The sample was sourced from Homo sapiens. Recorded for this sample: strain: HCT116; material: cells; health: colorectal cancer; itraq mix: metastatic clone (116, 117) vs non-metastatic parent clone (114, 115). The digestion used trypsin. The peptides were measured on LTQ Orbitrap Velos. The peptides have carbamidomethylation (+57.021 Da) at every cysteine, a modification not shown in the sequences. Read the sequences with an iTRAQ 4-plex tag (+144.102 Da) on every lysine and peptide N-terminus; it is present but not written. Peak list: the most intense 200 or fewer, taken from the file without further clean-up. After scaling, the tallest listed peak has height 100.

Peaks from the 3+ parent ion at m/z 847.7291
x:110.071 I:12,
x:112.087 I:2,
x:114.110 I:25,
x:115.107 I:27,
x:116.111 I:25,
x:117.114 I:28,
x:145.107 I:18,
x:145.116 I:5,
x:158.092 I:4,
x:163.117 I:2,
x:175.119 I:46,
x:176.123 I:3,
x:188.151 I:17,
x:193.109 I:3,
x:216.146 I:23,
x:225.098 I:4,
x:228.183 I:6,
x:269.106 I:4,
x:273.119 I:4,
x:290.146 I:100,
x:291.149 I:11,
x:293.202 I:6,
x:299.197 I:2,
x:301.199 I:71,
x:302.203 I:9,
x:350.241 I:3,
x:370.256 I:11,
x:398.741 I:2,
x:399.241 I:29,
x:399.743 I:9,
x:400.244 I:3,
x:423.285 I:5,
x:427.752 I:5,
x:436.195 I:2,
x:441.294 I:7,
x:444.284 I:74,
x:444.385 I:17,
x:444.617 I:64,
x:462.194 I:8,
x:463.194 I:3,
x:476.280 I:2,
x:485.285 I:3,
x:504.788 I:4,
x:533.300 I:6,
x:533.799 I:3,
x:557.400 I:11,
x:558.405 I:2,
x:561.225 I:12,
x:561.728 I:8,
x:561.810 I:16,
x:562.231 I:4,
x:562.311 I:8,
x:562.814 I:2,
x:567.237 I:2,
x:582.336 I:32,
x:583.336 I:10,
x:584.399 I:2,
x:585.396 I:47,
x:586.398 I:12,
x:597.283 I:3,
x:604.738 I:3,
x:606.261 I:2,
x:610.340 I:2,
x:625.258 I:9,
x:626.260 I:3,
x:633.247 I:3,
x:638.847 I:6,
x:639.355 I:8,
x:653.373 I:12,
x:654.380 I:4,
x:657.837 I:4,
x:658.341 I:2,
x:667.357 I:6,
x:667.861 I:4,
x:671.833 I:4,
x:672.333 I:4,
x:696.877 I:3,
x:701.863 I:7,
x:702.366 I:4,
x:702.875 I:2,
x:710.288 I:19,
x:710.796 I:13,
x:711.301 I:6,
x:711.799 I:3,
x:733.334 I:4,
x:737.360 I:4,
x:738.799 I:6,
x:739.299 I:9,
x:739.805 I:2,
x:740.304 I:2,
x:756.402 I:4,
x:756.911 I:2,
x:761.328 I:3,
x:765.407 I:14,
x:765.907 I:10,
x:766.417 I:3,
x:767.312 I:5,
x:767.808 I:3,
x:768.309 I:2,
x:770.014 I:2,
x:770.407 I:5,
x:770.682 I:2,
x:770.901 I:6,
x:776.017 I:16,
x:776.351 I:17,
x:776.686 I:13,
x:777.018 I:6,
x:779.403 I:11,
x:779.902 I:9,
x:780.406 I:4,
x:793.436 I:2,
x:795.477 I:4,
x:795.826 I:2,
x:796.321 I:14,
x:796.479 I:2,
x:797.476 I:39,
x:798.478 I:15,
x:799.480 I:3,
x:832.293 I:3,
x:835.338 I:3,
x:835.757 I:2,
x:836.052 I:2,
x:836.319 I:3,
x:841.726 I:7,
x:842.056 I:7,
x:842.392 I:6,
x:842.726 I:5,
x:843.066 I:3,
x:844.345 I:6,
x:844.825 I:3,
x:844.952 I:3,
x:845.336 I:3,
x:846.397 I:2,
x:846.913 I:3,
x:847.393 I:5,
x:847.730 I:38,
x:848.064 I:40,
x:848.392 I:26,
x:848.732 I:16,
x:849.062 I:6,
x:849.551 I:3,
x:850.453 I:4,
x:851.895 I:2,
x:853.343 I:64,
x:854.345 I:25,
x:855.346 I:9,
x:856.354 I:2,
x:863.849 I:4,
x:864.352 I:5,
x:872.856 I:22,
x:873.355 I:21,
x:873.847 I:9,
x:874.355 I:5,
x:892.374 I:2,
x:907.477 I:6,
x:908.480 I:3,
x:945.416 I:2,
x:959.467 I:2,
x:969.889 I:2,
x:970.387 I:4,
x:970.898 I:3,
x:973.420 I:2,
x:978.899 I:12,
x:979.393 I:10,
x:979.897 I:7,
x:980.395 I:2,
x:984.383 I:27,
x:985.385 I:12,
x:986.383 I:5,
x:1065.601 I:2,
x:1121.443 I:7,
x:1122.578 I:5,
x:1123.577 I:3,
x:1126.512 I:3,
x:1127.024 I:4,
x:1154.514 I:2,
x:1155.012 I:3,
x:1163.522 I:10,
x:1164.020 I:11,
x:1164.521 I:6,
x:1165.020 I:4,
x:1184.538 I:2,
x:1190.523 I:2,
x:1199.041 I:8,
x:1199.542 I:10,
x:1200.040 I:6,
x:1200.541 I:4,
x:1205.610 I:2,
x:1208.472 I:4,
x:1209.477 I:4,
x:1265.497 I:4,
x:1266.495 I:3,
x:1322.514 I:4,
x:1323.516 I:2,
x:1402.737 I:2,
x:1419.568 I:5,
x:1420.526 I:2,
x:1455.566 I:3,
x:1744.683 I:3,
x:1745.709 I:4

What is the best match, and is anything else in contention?
APKPDGPGGGPGGSHMGGNYGDDR
Assignment confidence: 99%

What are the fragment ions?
{"175.119": "y1 +R", "290.146": "y2 +D", "462.194": "y4 +GD", "625.258": "y5 +Y", "739.299": "y6 +N", "796.321": "y7 +G", "853.343": "y8 +G", "984.383": "y9 +M", "1121.443": "y10 +H", "561.225": "y10 2+", "1208.472": "y11 +S", "604.738": "y11 2+", "1265.497": "y12 +G", "633.247": "y12 2+", "1322.514": "y13 +G", "1419.568": "y14 +P", "710.288": "y14 2+", "738.799": "y15 2+ +G", "767.312": "y16 2+ +G", "795.826": "y17 2+ +G", "844.345": "y18 2+ +P", "872.856": "y19 2+ +G", "978.899": "y21 2+ +PD", "1163.522": "y23 2+ +PK", "776.017": "y23 3+", "216.146": "b1 +A", "585.396": "b3 +PK", "293.202": "b3 2+", "797.476": "b5 +PD", "399.241": "b5 2+", "427.752": "b6 2+ +G", "476.280": "b7 2+ +P", "504.788": "b8 2+ +G", "1065.601": "b9 +G", "533.300": "b9 2+", "561.810": "b10 2+ +G", "610.340": "b11 2+ +P", "638.847": "b12 2+ +G", "667.357": "b13 2+ +G", "779.403": "b15 2+ +SH", "1126.512": "b22 2+", "158.092": "y1-NH3", "273.119": "y2-NH3", "835.338": "y8-H2O", "836.319": "y8-NH3", "863.849": "y19-H2O 2+", "864.352": "y19-NH3 2+", "969.889": "y21-H2O 2+", "970.387": "y21-NH3 2+", "1154.514": "y23-H2O 2+", "1402.737": "b14-H2O", "701.863": "b14-H2O 2+", "188.151": "a1", "557.400": "a3", "841.726": "precursor-H2O 3+", "847.730": "precursor 3+", "225.098": "int. SH", "269.106": "int. HM", "370.256": "int. PK", "436.195": "int. PGGSH", "485.285": "int. KPD", "567.237": "int. PGGSHM", "582.336": "int. PKPD", "639.355": "int. PKPDG", "110.071": "imm H", "112.087": "imm R-NH3", "114.110": "tag reporter", "115.107": "tag reporter", "116.111": "tag reporter", "117.114": "tag reporter", "176.123": "y1 iso1", "291.149": "y2 iso1", "399.743": "b5 2+ iso1", "400.244": "b5 2+ iso2", "463.194": "y4 iso1", "533.799": "b9 2+ iso1", "558.405": "a3 iso1", "561.728": "y10 2+ iso1", "562.231": "y10 2+ iso2", "562.311": "b10 2+ iso1", "562.814": "b10 2+ iso2", "583.336": "int. PKPD iso1", "586.398": "b3 iso1", "626.260": "y5 iso1", "667.861": "b13 2+ iso1", "702.366": "b14-H2O 2+ iso1", "710.796": "y14 2+ iso1", "711.301": "y14 2+ iso2", "711.799": "y14 2+ iso3", "740.304": "y6 iso1", "767.808": "y16 2+ iso1", "768.309": "y16 2+ iso2", "776.351": "y23 3+ iso1", "776.686": "y23 3+ iso2", "777.018": "y23 3+ iso3", "779.902": "b15 2+ iso1", "780.406": "b15 2+ iso2", "798.478": "b5 iso1", "799.480": "b5 iso2", "842.056": "precursor-H2O 3+ iso1", "842.392": "precursor-H2O 3+ iso2", "842.726": "precursor-H2O 3+ iso3", "848.064": "precursor 3+ iso1", "848.392": "precursor 3+ iso2", "848.732": "precursor 3+ iso3", "854.345": "y8 iso1", "855.346": "y8 iso2", "856.354": "y8 iso3", "873.355": "y19 2+ iso1", "979.393": "y21 2+ iso1", "979.897": "y21 2+ iso2", "980.395": "y21 2+ iso3", "985.385": "y9 iso1", "986.383": "y9 iso2", "1155.012": "y23-H2O 2+ iso1", "1164.020": "y23 2+ iso1", "1164.521": "y23 2+ iso2", "1165.020": "y23 2+ iso3", "1209.477": "y11 iso1", "1266.495": "y12 iso1", "1323.516": "y13 iso1"}